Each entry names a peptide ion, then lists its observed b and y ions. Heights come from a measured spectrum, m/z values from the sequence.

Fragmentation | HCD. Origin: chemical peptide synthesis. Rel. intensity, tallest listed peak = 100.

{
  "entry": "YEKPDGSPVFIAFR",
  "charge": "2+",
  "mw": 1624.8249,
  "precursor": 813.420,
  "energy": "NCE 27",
  "x": [1205.631, 667.367, 849.498, 293.113, 993.552, 421.208, 603.319, 1108.579, 393.224, 633.288, 777.341, 731.888, 175.119, 936.530, 653.377, 506.309, 1333.726, 518.261, 322.187, 1233.615, 690.309, 1120.531, 973.463, 1451.721, 1304.652, 752.445, 874.394, 617.311],
  "rel_int": [100, 53, 17, 16, 14, 10, 8, 6, 5, 5, 4, 3, 3, 3, 3, 2, 2, 2, 2, 1, 1, 1, 1, 1, 1, 1, 1, 1],
  "ion": ["y11", "y12++", "y7", "b2", "y9", "b3", "y11++", "y10", "y3", "b5", "b7", "y13++", "y1", "y8", "y5", "y4", "y12", "b4", "y2", "b11", "b6", "b10", "b9", "b13", "b12", "y6", "b8", "b11++"]
}

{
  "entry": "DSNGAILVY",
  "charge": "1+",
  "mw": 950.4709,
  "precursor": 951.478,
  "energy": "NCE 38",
  "x": [374.131, 445.168, 182.081, 558.252, 203.066, 317.109, 281.150],
  "rel_int": [100, 96, 23, 19, 16, 16, 9],
  "ion": ["b4", "b5", "y1", "b6", "b2", "b3", "y2"]
}

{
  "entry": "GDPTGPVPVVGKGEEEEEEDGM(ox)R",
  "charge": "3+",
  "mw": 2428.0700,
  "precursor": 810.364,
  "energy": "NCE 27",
  "x": [903.397, 1029.968, 1001.457, 428.178, 624.299, 1080.492, 379.176, 755.802, 805.336, 371.156, 1325.480, 752.288, 270.108, 1129.018, 623.245, 881.331, 173.056, 494.203, 952.931, 1010.373, 1139.416, 1510.596, 727.291, 774.881, 1054.469, 820.420, 919.488, 175.119, 525.230, 854.870, 1609.665, 839.402],
  "rel_int": [100, 53, 50, 32, 23, 17, 15, 14, 13, 12, 7, 7, 6, 5, 5, 5, 5, 5, 4, 4, 3, 3, 2, 2, 2, 2, 2, 2, 2, 1, 1, 1],
  "ion": ["y16++", "y19++", "y18++", "b5", "b7", "y20++", "y3", "y13++", "y14++", "b4", "y11", "y6", "b3", "y21++", "y5", "y7", "b2", "y4", "y17++", "y8", "y9", "y13", "y12++", "b16++", "b21++", "b9", "b10", "y1", "b6", "y15++", "y14", "b17++"]
}

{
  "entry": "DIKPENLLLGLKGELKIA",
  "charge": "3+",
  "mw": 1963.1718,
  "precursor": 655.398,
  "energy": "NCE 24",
  "x": [804.490, 881.527, 203.139, 817.480, 760.938, 868.538, 229.118, 462.263, 810.436, 923.520, 444.318, 630.382, 928.583, 357.213, 405.721, 547.316, 518.805, 1093.625, 331.234],
  "rel_int": [100, 62, 33, 16, 13, 12, 10, 10, 9, 8, 8, 7, 6, 6, 6, 5, 4, 4, 3],
  "ion": ["y15++", "b16++", "y2", "b15++", "b14++", "y16++", "b2", "b8++", "b7", "b8", "y4", "y6", "y9", "b3", "b7++", "b10++", "b9++", "b10", "y3"]
}

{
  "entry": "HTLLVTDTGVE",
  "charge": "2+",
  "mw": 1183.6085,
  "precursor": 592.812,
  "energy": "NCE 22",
  "x": [938.494, 148.060, 1037.563, 519.285, 469.751, 564.350, 247.129, 881.473, 621.273, 304.150, 780.425, 405.198, 465.282, 441.240, 665.398, 520.225, 239.114, 720.341, 352.198, 390.716, 333.203, 833.425, 282.679, 946.509],
  "rel_int": [100, 89, 43, 41, 37, 30, 25, 14, 12, 11, 10, 9, 9, 9, 7, 4, 2, 2, 2, 1, 1, 1, 1, 1],
  "ion": ["b9", "y1", "b10", "b10++", "b9++", "b5", "y2", "b8", "y6", "y3", "b7", "y4", "b4", "b8++", "b6", "y5", "b2", "y7", "b3", "b7++", "b6++", "y8", "b5++", "y9"]
}

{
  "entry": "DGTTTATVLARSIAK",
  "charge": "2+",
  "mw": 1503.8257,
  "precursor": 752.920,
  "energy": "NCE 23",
  "x": [695.407, 218.150, 758.488, 958.604, 616.372, 1029.641, 147.113, 1287.690, 645.404, 857.557, 565.848, 1358.727, 574.367, 1130.689, 666.896, 547.236, 418.266, 679.867, 274.103, 587.807, 1174.606, 747.352, 1231.737, 476.199, 515.324, 648.284, 1087.574, 860.436, 331.234, 375.151, 644.349, 544.291],
  "rel_int": [100, 27, 26, 25, 17, 16, 15, 15, 14, 13, 10, 10, 8, 7, 6, 5, 5, 5, 4, 4, 4, 4, 3, 3, 3, 3, 3, 3, 2, 2, 2, 2],
  "ion": ["y14++", "y2", "y7", "y9", "y12++", "y10", "y1", "b13", "y6", "y8", "y11++", "b14", "y5", "y11", "y13++", "b6", "y4", "b14++", "b3", "b12++", "b12", "b8", "y12", "b5", "y10++", "b7", "b11", "b9", "y3", "b4", "b13++", "b11++"]
}

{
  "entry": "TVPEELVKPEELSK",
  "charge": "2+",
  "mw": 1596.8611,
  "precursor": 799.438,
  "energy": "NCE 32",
  "x": [699.380, 702.367, 830.462, 1397.752, 929.530, 1042.614, 586.332, 234.145, 1171.657, 201.123, 650.853, 147.113, 347.229, 476.271, 1300.699, 1251.647, 748.914, 556.261, 626.327, 669.345, 605.314, 521.811, 415.735, 298.176],
  "rel_int": [100, 26, 18, 13, 10, 7, 7, 7, 7, 6, 4, 4, 3, 3, 3, 3, 2, 2, 1, 1, 1, 1, 1, 1],
  "ion": ["y12++", "y6", "y7", "y12", "y8", "y9", "y10++", "y2", "y10", "b2", "y11++", "y1", "y3", "y4", "y11", "b11", "y13++", "b5", "b11++", "b6", "y5", "y9++", "y7++", "b3"]
}

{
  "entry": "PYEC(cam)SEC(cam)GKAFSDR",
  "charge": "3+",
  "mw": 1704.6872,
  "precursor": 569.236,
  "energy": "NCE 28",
  "x": [723.293, 804.825, 658.772, 595.283, 261.123, 578.756, 175.119, 524.246, 470.719, 390.166, 766.295, 377.178, 780.400, 591.731, 550.197, 940.431, 535.240, 1156.505, 390.704, 362.193, 1069.473, 637.229, 983.323, 290.146, 926.302, 1316.536, 556.213, 1111.418, 298.145, 665.266, 708.782, 262.627],
  "rel_int": [100, 78, 47, 31, 30, 17, 16, 16, 14, 12, 8, 8, 8, 6, 5, 5, 4, 3, 3, 3, 2, 2, 2, 2, 2, 1, 1, 1, 1, 1, 1, 1],
  "ion": ["y12++", "y13++", "y11++", "y5", "b2", "y10++", "y1", "y4", "y8++", "b3", "b13++", "y3", "y7", "b10++", "b4", "y8", "y9++", "y10", "y7++", "y6++", "y9", "b5", "b8", "y2", "b7", "y11", "b9++", "b9", "y5++", "b11++", "b12++", "y4++"]
}